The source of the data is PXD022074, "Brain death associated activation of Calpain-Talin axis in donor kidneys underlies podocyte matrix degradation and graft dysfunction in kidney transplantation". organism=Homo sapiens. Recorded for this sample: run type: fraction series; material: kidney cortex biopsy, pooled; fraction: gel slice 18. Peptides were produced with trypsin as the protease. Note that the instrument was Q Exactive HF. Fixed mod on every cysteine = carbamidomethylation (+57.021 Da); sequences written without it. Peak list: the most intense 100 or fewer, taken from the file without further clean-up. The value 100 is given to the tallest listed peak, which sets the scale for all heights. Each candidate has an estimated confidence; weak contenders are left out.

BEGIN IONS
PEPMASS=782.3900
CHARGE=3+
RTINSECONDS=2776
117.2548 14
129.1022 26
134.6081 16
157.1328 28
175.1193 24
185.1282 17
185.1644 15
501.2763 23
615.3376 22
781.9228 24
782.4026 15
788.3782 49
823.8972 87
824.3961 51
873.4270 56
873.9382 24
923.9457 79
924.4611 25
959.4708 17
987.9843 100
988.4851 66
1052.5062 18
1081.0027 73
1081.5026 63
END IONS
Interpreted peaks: 175.12 is y(1), 501.28 is y(9)++, 615.34 is y(11)++, 788.38 is y(14)++, 823.90 is y(15)++, 873.43 is y(16)++, 923.95 is y(17)++, 959.47 is y(18)++, 987.98 is y(19)++, 1052.51 is y(20)++, 1081.00 is y(21)++, 185.13 is b(2), 157.13 is a(2), 824.40 is y(15)++ 13C, 988.49 is y(19)++ 13C, 1081.50 is y(21)++ 13C
Top candidate: LAGEGATVAACDLDRAAAQETVR
Match probability: 99%
Modifications: only the fixed ones; Precursor error: +1.7 ppm; Intensity explained: 83%; Backbone bonds with an ion: 11 of 22; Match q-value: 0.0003; Protein: (3R)-3-hydroxyacyl-CoA dehydrogenase (HSD17B8, Q92506); Location: 31-53; Protein's organism: Homo sapiens